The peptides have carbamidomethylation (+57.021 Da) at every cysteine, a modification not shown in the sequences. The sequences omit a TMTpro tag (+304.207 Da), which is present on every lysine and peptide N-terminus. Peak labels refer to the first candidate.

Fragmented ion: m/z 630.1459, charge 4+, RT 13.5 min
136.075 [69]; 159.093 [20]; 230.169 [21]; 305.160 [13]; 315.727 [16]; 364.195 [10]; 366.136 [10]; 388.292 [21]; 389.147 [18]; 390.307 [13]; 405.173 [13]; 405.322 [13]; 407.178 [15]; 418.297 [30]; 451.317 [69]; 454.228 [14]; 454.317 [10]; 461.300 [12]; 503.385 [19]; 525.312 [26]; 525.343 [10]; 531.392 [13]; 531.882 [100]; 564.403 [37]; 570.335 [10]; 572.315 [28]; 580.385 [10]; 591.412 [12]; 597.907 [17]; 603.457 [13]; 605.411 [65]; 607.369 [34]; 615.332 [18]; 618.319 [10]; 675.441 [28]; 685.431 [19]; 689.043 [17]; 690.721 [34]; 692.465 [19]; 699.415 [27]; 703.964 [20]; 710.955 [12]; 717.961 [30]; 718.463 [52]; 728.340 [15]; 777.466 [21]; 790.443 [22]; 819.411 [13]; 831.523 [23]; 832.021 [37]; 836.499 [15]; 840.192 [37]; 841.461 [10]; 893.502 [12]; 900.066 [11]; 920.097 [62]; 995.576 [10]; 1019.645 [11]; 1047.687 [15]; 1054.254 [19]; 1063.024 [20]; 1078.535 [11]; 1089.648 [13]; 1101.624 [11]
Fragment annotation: y1+ (451.32) | y2+ (564.40) | y3+ (692.47) | b1+ (418.30) | b2+ (531.39) | b4++ (531.88) | b5++ (605.41) | b7++ (718.46) | b9++ (832.02) | y3-NH3+ (675.44) | a1+ (390.31) | a2+ (503.39) | int. PELN (454.23) | imm Y (136.08)
Best candidate: LLVKFPELNYQLK
Assignment confidence: 0.99
Elemental formula: C102[13C]21H200N20[15N]6O28
Monoisotopic mass: 2516.5552 Da
Share of listed intensity explained: 39%
Cleavages seen: 9 of 12
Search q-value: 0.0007
Precursor neutral mass: 2516.554 Da

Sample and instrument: The sample material stems from Homo sapiens. The sample: run type: fraction series; material: spinal cord tissue; extract: high-pH reversed-phase peptide fraction; fraction: 57. The protein sample was treated with trypsin for digestion. Instrument = Orbitrap Astral; fragmentation = HCD.